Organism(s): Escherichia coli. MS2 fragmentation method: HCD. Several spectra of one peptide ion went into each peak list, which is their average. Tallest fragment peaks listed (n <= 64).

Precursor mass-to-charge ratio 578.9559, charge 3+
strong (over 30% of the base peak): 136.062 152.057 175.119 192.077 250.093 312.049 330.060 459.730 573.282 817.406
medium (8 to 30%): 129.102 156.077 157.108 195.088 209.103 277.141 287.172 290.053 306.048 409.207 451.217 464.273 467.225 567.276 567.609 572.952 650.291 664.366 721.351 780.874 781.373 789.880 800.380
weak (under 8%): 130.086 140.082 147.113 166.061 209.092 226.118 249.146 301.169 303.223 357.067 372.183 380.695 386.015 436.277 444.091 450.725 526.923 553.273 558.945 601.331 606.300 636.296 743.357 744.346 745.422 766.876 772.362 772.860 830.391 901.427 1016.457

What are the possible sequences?
RHGLHTDASHRYER (0.99)

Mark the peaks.
mz,ion
157.108,y1-18
175.119,y1
195.088,internal HG
277.141,b2-17
301.169,b5^2
372.183,y5-17^2
380.695,y5^2
409.207,b7^2
436.277,a4
450.725,y7-18^2
451.217,y7-17^2
459.730,y7^2
464.273,b4
467.225,y3
526.923,y13^3
572.952,precursor-18^3
573.282,precursor-17^3
601.331,b5
606.300,y4-17
636.296,y10^2
721.351,y12^2
743.357,y5-17
772.362,b13-17^2
772.860,b13-17^2 13C
780.874,b13^2
781.373,y13-17^2
789.880,y13^2
800.380,b7-17
817.406,b7
830.391,y6-17
901.427,y7-17
1016.457,y8-17